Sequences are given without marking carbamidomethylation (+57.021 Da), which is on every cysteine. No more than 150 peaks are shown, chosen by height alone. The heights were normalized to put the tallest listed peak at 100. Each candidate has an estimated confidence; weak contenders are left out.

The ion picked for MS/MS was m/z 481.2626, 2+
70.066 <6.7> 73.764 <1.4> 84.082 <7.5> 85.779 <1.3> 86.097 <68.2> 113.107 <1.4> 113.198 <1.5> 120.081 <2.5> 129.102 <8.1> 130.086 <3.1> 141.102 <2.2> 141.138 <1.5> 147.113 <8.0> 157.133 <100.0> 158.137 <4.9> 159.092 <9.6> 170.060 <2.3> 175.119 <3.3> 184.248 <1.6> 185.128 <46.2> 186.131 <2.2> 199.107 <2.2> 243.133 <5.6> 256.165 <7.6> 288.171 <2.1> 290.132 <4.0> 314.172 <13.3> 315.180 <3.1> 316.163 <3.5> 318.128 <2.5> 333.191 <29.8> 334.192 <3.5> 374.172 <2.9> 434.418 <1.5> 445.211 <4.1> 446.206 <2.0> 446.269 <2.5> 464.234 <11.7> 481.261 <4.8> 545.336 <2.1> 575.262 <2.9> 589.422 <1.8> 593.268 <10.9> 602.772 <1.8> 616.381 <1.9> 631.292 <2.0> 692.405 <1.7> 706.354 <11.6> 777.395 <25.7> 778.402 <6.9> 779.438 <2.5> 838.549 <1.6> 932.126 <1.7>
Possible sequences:
  ALALEMWK - secure, 99%
Mass error: +0.4 ppm
Explained intensity: 89%
Bonds covered: 6 of 7
Measured neutral mass: 960.511 Da
Order not shown by the fragments: A1-L2
What each peak is: y1 (147.113), y2 (333.191), y3 (464.234), y4 (593.268), y5 (706.354), y6 (777.395), b2 (185.128), b3 (256.165), y1-H2O (129.102), y1-NH3 (130.086), y2-H2O (315.180), y2-NH3 (316.163), y4-H2O (575.262), a2 (157.133), precursor^2+ (481.261), internal-LE (243.133), internal-MW-CO (290.132), internal-ALE (314.172), internal-MW (318.128), internal-LEM (374.172), internal-ALEM (445.211), imm(K-NH3) (84.082), imm(L/I) (86.097), imm(W) (159.092), a2 isotope (158.137), b2 isotope (186.131), y2 isotope (334.192), y6 isotope (778.402)

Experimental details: The sample under study is from Aspergillus brasiliensis CBS 101740. Sample details: strain: CBS 101740; material: conidia; treatment: untreated control; dose: 0 J/cm2. The proteins had been digested by trypsin. The mass spectrometer used for acquisition was Q Exactive HF.